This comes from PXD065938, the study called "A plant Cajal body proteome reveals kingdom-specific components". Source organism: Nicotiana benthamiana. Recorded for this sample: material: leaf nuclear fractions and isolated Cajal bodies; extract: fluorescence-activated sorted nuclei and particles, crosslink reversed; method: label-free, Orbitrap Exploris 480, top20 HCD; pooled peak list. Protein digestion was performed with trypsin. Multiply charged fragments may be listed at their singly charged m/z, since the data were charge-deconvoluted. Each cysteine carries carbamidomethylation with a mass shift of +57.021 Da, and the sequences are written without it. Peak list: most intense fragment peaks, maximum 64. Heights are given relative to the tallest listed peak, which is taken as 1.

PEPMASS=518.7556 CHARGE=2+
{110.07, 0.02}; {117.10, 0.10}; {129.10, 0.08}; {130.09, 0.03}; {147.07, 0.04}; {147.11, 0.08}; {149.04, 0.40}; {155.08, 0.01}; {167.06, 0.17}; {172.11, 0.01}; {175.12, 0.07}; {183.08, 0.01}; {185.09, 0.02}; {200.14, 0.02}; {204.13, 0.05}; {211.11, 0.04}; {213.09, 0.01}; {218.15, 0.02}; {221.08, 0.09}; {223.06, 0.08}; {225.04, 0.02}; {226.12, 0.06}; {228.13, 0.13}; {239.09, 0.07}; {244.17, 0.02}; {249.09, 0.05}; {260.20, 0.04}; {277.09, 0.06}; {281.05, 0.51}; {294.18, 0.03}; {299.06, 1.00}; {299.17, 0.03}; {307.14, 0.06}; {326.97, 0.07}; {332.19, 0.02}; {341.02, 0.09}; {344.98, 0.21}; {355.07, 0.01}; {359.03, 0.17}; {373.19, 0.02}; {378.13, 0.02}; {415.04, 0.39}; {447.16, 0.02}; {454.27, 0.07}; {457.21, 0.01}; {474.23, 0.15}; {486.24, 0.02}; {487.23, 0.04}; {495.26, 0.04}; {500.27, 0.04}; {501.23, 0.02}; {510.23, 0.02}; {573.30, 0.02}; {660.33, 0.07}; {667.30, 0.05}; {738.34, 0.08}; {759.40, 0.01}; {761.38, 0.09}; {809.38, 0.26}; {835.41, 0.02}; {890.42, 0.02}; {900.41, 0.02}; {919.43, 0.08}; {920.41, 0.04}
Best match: VQAAGDYNAK
Match confidence: 0.99
Calculated monoisotopic mass: 1035.4985 Da; Matched intensity: 18%; Bond coverage: 7 of 9; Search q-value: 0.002; Precursor neutral mass: 1035.497 Da
What each peak is:
{110.07, 0.02} n/a; {117.10, 0.10} n/a; {129.10, 0.08} y1-H2O; {130.09, 0.03} y1-NH3; {147.07, 0.04} n/a; {147.11, 0.08} y1; {149.04, 0.40} n/a; {155.08, 0.01} n/a; {167.06, 0.17} n/a; {172.11, 0.01} n/a; {175.12, 0.07} n/a; {183.08, 0.01} n/a; {185.09, 0.02} n/a; {200.14, 0.02} a2; {204.13, 0.05} n/a; {211.11, 0.04} b2-NH3; {213.09, 0.01} n/a; {218.15, 0.02} y2; {221.08, 0.09} n/a; {223.06, 0.08} n/a; {225.04, 0.02} n/a; {226.12, 0.06} n/a; {228.13, 0.13} b2; {239.09, 0.07} n/a; {244.17, 0.02} n/a; {249.09, 0.05} n/a; {260.20, 0.04} n/a; {277.09, 0.06} n/a; {281.05, 0.51} n/a; {294.18, 0.03} n/a; {299.06, 1.00} n/a; {299.17, 0.03} b3; {307.14, 0.06} n/a; {326.97, 0.07} n/a; {332.19, 0.02} y3; {341.02, 0.09} n/a; {344.98, 0.21} n/a; {355.07, 0.01} n/a; {359.03, 0.17} n/a; {373.19, 0.02} n/a; {378.13, 0.02} n/a; {415.04, 0.39} n/a; {447.16, 0.02} n/a; {454.27, 0.07} n/a; {457.21, 0.01} n/a; {474.23, 0.15} n/a; {486.24, 0.02} n/a; {487.23, 0.04} n/a; {495.26, 0.04} y4; {500.27, 0.04} n/a; {501.23, 0.02} n/a; {510.23, 0.02} n/a; {573.30, 0.02} n/a; {660.33, 0.07} n/a; {667.30, 0.05} y6; {738.34, 0.08} y7; {759.40, 0.01} n/a; {761.38, 0.09} n/a; {809.38, 0.26} y8; {835.41, 0.02} n/a; {890.42, 0.02} n/a; {900.41, 0.02} n/a; {919.43, 0.08} y9-H2O; {920.41, 0.04} y9-NH3